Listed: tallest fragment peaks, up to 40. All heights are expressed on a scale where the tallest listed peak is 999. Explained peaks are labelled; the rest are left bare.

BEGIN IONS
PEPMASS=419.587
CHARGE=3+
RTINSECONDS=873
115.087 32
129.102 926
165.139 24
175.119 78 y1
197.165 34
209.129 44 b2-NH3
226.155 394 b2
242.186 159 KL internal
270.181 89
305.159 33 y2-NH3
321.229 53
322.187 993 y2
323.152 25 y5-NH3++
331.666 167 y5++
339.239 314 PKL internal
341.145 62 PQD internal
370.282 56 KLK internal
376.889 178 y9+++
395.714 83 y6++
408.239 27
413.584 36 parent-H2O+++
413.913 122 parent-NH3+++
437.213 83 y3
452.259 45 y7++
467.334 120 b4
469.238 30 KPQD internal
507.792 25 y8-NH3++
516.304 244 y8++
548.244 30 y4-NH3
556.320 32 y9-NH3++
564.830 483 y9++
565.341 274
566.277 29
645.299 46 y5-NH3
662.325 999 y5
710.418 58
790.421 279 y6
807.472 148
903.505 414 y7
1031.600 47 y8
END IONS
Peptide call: KPKLKPQDFR
Match confidence: 0.99
Close rivals: none
Mods: none
Calculated mass: 1255.7401 Da
Measured neutral mass: 1255.739 Da
Order taken from the database: P6-Q7

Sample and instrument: Sample conditions: run type: standard. Tandem mass spectra were obtained by HCD. No biological sample was used; the peptides were synthesised.